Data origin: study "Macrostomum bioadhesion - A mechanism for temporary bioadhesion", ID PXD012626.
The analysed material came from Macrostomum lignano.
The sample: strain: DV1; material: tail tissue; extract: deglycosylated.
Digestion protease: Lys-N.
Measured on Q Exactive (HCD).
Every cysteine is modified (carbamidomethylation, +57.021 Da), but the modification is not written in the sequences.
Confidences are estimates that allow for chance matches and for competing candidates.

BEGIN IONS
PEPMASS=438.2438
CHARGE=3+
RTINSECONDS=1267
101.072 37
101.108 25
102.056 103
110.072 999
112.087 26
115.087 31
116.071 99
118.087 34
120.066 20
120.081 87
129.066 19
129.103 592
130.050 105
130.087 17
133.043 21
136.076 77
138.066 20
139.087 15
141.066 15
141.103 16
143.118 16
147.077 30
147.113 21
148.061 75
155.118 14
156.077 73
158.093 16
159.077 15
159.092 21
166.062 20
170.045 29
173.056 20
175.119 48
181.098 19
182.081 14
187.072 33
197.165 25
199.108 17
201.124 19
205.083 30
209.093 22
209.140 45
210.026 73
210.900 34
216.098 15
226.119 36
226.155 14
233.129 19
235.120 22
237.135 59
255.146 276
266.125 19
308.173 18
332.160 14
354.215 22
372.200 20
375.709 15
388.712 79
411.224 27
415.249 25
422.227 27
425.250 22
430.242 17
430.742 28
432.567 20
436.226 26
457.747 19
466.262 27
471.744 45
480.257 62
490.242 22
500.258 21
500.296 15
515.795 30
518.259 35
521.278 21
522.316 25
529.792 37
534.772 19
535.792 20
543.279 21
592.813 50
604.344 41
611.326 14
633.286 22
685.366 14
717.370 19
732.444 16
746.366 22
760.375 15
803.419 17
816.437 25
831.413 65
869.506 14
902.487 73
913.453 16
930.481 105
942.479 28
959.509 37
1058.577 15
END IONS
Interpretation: KNTRQPYAVHV
Estimated probability: 99%
Other possibilities: n/a
PTMs: none
Monoisotopic mass: 1311.7048 Da
Share of listed intensity explained: 42%
Measured neutral mass: 1311.710 Da
Order not fixed by the main ion series: T3-R4, P6-Y7
Peak labels: y1 118.09 | y2 255.15 | y3 354.22 | y4 425.25 | y6 685.37 | y9 2+ 535.79 | y10 2+ 592.81 | b4 500.30 | b8 959.51 | b8 2+ 480.26 | b9 1058.58 | b9 2+ 529.79 | y2-H2O 237.14 | b2-NH3 226.12 | b5-NH3 611.33 | b7-NH3 2+ 436.23 | b8-NH3 942.48 | b8-NH3 2+ 471.74 | b9-NH3 2+ 521.28 | a1 101.11 | parent-NH3 3+ 432.57 | internal-AVH 308.17 | internal-PYA 332.16 | internal-NTR 372.20 | internal-NTRQ 500.26 | immonium Q 101.07 | immonium H 110.07 | immonium R-NH3 112.09 | immonium Y 136.08